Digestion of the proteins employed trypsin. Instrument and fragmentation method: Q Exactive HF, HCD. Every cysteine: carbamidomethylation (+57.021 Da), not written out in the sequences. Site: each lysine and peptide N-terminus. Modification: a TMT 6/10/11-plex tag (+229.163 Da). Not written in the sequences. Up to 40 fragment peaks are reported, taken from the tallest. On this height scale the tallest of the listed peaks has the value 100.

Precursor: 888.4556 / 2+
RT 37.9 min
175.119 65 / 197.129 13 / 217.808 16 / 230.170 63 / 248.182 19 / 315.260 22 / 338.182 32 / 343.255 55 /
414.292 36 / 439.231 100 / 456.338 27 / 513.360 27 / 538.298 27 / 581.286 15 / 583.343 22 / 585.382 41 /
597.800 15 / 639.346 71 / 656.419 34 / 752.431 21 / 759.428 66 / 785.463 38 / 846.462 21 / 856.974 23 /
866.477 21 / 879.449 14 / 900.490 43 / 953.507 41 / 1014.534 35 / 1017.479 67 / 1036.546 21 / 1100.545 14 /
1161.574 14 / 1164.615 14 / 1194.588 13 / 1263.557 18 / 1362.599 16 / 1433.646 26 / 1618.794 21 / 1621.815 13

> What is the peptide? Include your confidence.
#1 LAVMDSPQQICER (prob. 99%)

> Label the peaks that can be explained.
y1 (175.119), y8 (1017.479), y10 (1263.557), y12 (1433.646), b1 (343.255), b2 (414.292), b3 (513.360), b5 (759.428), b6 (846.462), a1 (315.260), parent-H2O++ (879.449), cleaved tag (230.170)

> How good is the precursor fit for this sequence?
The theoretical m/z is 888.4527, which gives an error of +3.2 ppm.